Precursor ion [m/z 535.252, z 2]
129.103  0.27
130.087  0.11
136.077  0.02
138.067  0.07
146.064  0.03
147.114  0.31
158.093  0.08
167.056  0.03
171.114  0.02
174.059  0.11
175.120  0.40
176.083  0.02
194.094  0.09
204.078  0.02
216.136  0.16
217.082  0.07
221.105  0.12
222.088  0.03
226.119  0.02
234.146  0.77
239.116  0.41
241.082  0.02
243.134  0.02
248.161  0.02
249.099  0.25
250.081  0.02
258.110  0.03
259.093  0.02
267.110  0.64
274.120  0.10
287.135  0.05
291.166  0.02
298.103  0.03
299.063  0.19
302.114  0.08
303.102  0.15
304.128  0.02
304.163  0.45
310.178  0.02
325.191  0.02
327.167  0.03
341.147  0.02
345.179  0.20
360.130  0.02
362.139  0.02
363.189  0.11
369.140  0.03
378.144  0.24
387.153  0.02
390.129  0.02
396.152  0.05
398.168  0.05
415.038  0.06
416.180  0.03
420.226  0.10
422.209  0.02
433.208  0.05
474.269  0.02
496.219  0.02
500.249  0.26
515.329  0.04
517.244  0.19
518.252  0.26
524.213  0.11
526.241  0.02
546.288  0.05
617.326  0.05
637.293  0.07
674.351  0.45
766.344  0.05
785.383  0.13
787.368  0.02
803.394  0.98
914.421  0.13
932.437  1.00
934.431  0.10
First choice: HEEGAIEER (prob. 0.99)
Modified residues: none
Molecular formula: C43H68N14O18
Theoretical neutral mass: 1068.4836 Da
Annotation: y(1)-17 at 158.093, y(1) at 175.120, a(2) at 239.116, int(EE-18) at 241.082, int(IE) at 243.134, b(2)-18 at 249.099, int(EGA) at 258.110, int(EE) at 259.093, b(2) at 267.110, y(2)-17 at 287.135, y(2) at 304.163, b(3)-18 at 378.144, int(EEGA) at 387.153, b(3) at 396.152, y(3)-17 at 416.180, y(3) at 433.208, a(5) at 496.219, b(5) at 524.213, parent-18^2 at 526.241, y(4) at 546.288, y(5) at 617.326, b(6) at 637.293, y(6) at 674.351, b(7) at 766.344, y(7)-18 at 785.383, y(7) at 803.394, y(8)-18 at 914.421, y(8) at 932.437

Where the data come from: Sample from Arabidopsis thaliana. Sample details: strain: Col-0; genotype: wild type; material: seedlings (cotyledons); treatment: lincomycin; time: 6 days after sowing; extract: soluble protein fraction. Proteins were proteolysed with trypsin. The measurements were made on Q Exactive.